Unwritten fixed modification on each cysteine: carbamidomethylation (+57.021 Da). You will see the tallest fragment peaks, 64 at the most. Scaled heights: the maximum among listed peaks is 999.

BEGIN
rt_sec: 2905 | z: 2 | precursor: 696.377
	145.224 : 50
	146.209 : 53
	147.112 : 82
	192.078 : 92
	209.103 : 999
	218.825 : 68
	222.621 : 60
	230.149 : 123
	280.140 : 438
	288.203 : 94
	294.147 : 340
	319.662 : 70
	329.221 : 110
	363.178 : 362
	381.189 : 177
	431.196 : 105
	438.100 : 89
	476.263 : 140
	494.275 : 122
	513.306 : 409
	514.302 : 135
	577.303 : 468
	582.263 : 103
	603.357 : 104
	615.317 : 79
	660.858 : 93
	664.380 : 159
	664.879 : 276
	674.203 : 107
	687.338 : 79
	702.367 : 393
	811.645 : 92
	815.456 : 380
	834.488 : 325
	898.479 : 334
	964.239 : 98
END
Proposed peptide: AHATIHALPSVM(ox)K - 99%
PTMs: oxidation on M12 | Calculated monoisotopic mass: 1390.7391 Da | Explained intensity: 77% | Neutral mass: 1390.739 Da | Residues whose order the peaks leave open: H6-A7, P9-V11
Peak annotations: 147.11 [y1], 209.10 [b2], 230.15 [y2-CH4SO], 280.14 [b3], 294.15 [y2], 329.22 [y3-CH4SO], 363.18 [b4-H2O], 381.19 [b4], 431.20 [internal PSVM(ox)], 476.26 [b5-H2O], 494.28 [b5], 513.31 [y5-CH4SO], 577.30 [y5], 660.86 [y12 2+], 664.38 [precursor-CH4SO 2+], 702.37 [b7], 815.46 [b8], 834.49 [y8-CH4SO], 898.48 [y8]

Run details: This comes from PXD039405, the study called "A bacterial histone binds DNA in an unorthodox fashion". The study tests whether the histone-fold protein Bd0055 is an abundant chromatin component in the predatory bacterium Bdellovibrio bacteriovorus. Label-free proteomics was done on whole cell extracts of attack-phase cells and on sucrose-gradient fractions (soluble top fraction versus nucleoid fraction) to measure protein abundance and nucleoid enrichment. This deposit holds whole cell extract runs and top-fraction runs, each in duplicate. Sample conditions: organism: Bdellovibrio bacteriovorus; material: cells; extract: whole cell extract; method: Q Exactive, HCD, 120 min gradient. The proteins underwent trypsin digestion. Fragmentation was done with HCD.